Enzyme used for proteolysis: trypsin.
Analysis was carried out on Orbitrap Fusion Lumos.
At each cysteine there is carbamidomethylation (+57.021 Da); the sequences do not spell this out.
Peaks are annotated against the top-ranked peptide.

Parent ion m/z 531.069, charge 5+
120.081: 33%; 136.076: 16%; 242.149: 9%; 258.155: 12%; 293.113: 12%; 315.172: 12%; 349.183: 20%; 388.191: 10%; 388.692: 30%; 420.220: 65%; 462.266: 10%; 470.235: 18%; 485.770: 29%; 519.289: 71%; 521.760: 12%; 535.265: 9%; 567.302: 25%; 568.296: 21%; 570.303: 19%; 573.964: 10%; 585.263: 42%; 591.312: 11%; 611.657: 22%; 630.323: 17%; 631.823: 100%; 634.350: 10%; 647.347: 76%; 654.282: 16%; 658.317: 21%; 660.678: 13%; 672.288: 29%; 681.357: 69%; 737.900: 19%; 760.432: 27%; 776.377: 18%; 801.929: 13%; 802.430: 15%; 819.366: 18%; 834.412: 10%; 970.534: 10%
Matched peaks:
535.265,y4
570.303,y10²⁺
634.350,y11²⁺ +K
573.964,y14³⁺ +EWH
611.657,y15³⁺ +L
258.155,b2 +RT
470.235,b4 +PD
585.263,b5 +D
672.288,b6 +S
819.366,b7 +F
654.282,b6-H2O
120.081,imm(F)
Putative peptide: RTPDDSFLEWHKPASVLHNM(ox)VR, high
Monoisotopic mass: 2650.3074 Da; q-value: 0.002; Observed mass: 2650.309 Da; Order not shown by the fragments: R1-T2, P3-D4, E9-H11, P13-H18, N19-R22